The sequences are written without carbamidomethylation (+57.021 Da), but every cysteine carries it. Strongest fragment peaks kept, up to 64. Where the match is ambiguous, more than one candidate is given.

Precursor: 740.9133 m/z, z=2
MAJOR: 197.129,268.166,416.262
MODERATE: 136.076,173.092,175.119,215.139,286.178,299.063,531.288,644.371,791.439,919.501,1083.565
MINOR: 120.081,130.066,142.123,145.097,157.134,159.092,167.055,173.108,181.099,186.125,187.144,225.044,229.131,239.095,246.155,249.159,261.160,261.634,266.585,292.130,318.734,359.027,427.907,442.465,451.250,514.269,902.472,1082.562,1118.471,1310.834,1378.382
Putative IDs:
* ITALYQFLN[Deamidated]GIAR | 99%
Modifications: deamidation on N9
Molecular formula: C69H109N17O19
Cleavages seen: 10 of 12
Source protein: Methyl-accepting chemotaxis protein (HMPREF9195_01424, A0AA87NLM5)
Neutral mass: 1479.812 Da
Order not shown by the fragments: I1-T2, G10-I11
Peak annotations: y4 = 416.262, b2-H2O = 197.129, b3-H2O = 268.166, y5 = 531.288, y7 = 791.439, immonium Y = 136.076, b3 = 286.178, y8 = 919.501, y1 = 175.119, y6 = 644.371, int TA = 173.092, b2 = 215.139, y8-NH3 = 902.472, int YQ = 292.130, a2 = 187.144, y9 = 1082.562, int TA-CO = 145.097, int FL = 261.160, immonium F = 120.081, y2 = 246.155, y2-NH3 = 229.131

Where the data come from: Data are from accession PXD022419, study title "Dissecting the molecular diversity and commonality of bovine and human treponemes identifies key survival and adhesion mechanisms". Experimental condition: material: cell pellet. Protease for the digest: trypsin. The measurements were made on Q Exactive.